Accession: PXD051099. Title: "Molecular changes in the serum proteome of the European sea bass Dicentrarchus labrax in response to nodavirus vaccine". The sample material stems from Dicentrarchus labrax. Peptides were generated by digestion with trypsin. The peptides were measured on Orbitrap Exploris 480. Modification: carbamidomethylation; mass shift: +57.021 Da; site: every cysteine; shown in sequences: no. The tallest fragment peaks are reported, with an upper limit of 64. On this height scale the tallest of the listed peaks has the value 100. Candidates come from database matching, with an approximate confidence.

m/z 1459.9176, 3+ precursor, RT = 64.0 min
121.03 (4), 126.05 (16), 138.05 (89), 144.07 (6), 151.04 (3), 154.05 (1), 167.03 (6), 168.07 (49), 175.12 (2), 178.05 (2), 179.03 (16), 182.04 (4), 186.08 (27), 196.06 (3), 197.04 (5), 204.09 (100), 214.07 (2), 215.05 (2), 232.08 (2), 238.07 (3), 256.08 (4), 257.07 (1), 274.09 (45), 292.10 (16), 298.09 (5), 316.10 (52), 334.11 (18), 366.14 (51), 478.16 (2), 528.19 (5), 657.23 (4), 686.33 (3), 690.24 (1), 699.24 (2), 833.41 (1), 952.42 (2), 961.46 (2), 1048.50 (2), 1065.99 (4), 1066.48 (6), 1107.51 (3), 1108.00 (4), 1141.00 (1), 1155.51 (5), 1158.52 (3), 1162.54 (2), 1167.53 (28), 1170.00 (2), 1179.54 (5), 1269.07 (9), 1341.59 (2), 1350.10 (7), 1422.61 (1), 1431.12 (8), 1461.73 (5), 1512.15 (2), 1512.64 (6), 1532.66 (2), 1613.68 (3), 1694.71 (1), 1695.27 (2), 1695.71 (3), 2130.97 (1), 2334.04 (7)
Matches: {"AVEEKEFQSMPN[Glycan:HexNAc5Hex4NeuAc2]CTSAFR isolated at M+1": "highly likely"}
Mods: an N-glycan of composition HexNAc5Hex4NeuAc2 on N12
Formula: C176H278N32O92S2
Share of listed intensity explained: 71%
Bond coverage: 6 of 17
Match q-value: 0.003
Annotation:
138.05 HexNAc fragment
144.07 HexNAc fragment
168.07 HexNAc-2H2O
175.12 y1
186.08 HexNAc-H2O
204.09 HexNAc
274.09 NeuAc-H2O
292.10 NeuAc
366.14 HexHexNAc
528.19 Hex2HexNAc
657.23 HexHexNAcNeuAc
686.33 b6
833.41 b7
952.42 y8
961.46 b8
1048.50 b9
1065.99 Y0 2+
1167.53 Y1 2+
1179.54 b10
1269.07 Y2 2+
1350.10 Y3 2+
1431.12 Y4 2+
1512.15 Y5 2+
1512.64 Y5 2+ M+1
1532.66 b13-H2O
2130.97 Y0
2334.04 Y1